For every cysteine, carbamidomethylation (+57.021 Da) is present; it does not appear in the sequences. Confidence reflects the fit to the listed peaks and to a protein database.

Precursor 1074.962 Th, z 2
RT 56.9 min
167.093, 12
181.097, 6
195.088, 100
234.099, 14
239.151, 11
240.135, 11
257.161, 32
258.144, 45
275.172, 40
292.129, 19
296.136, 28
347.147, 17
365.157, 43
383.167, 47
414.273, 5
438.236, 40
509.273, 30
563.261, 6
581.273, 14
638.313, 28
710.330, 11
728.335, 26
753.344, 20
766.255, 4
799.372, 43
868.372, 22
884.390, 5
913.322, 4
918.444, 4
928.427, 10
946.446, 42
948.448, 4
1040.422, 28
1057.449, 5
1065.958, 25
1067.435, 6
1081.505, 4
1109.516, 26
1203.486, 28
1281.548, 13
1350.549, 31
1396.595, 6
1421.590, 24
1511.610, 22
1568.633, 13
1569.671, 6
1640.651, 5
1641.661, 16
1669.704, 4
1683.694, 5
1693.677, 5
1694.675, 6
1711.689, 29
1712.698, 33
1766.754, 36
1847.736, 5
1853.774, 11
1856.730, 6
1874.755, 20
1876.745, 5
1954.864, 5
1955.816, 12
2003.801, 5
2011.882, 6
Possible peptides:
1) HGTSPTFAFYGDDDEAYQK (prob. 99%)
Mods: none | Matched intensity: 87% | Bonds covered: 16 of 18 | Source protein: ABC polyamine transporter, periplasmic substrate-binding protein (Pden_4502, A1BAM2) | Protein positions: 59-77 | Species: Paracoccus denitrificans | Neutral mass: 2147.909 Da | Residues whose order the peaks leave open: G11-D12, Q18-K19
Annotation: 275.17 (y2+), 438.24 (y3+), 509.27 (y4+), 638.31 (y5+), 753.34 (y6+), 868.37 (y7+), 1040.42 (y9+), 1203.49 (y10+), 1350.55 (y11+), 1421.59 (y12+), 1669.70 (y14+), 1766.75 (y15+), 1853.77 (y16+), 1954.86 (y17+), 2011.88 (y18+), 195.09 (b2+), 296.14 (b3+), 383.17 (b4+), 581.27 (b6+), 728.34 (b7+), 799.37 (b8+), 946.45 (b9+), 1109.52 (b10+), 1281.55 (b12+), 1396.60 (b13+), 1511.61 (b14+), 1640.65 (b15+), 1711.69 (b16+), 1874.76 (b17+), 257.16 (y2-H2O+), 258.14 (y2-NH3+), 365.16 (b4-H2O+), 563.26 (b6-H2O+), 710.33 (b7-H2O+), 928.43 (b9-H2O+), 1693.68 (b16-H2O+), 1856.73 (b17-H2O+), 167.09 (a2+), 918.44 (a9+), 1683.69 (a16+), 1065.96 (parent-H2O++), 292.13 (internal YQ), 1694.68 (b16-H2O+ M+1), 1712.70 (b16+ M+1)

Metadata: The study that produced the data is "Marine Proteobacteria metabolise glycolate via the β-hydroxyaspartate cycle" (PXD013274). Source species: Paracoccus denitrificans PD1222. The sample: strain: PD1222; material: cells; time: mid-exponential phase; extract: SDS lysate, tryptic peptides (SP3). The digesting enzyme was trypsin. Data were collected on Q Exactive.